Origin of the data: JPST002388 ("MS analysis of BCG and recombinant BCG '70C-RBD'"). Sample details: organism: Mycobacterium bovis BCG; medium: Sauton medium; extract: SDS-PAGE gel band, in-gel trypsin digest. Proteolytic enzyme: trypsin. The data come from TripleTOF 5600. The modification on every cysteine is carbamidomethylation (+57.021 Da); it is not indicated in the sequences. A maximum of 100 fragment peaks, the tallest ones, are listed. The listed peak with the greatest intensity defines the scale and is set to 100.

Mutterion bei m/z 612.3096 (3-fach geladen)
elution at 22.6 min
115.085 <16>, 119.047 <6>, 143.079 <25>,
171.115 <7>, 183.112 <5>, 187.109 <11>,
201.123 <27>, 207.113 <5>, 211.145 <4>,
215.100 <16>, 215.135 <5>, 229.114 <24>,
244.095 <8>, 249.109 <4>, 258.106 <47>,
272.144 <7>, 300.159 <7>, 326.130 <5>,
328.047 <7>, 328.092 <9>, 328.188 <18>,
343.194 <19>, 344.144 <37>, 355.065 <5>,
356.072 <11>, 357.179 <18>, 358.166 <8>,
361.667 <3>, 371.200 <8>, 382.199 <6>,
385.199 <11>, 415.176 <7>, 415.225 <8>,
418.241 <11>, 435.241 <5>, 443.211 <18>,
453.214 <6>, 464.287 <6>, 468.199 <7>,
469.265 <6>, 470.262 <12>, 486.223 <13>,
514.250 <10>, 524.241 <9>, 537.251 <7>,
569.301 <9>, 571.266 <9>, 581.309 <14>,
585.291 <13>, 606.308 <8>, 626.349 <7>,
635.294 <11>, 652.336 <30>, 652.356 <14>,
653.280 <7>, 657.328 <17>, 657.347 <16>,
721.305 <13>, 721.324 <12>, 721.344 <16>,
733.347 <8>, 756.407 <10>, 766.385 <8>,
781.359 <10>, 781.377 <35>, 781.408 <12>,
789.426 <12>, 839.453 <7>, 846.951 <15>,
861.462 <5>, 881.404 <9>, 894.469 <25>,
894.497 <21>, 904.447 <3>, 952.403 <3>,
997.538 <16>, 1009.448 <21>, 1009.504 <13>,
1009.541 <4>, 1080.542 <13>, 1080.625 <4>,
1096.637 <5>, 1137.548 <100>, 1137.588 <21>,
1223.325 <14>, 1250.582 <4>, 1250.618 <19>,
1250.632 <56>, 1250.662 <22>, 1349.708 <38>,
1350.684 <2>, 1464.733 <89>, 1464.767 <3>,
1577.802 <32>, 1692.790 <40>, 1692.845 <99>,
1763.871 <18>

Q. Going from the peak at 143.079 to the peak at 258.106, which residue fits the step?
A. The match is aspartate (D): gap 115.027, residue mass 115.027.

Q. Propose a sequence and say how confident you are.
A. AADLDVLGADIEAYRDK
Probability correct: 99%
Alternative assignments: none in contention

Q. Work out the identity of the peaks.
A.
- y3, 418.241
- y4, 581.309
- y5, 652.336
- y6, 781.377
- y7, 894.469
- y8, 1009.504
- y9, 1080.542
- y10, 1137.548
- y11, 1250.632
- y12, 1349.708
- y13, 1464.733
- y14, 1577.802
- y14 2+, 789.426
- y15, 1692.845
- y16, 1763.871
- b2, 143.079
- b3, 258.106
- b5, 486.223
- b6, 585.291
- a2, 115.085
- p-H2O 3+, 606.308
- int. GAD, 244.095
- int. LDV, 328.188
- int. DLD, 344.144
- int. LGAD, 357.179
- int. DLDV, 443.211

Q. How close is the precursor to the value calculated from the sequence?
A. Referenced to the computed m/z of 612.3109, the error is -2.1 ppm.

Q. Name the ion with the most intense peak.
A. That's y10 at m/z 1137.548, in other words the last 10 residues (GADIEAYRDK), charge 1+.

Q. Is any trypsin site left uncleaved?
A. 1, located after R15.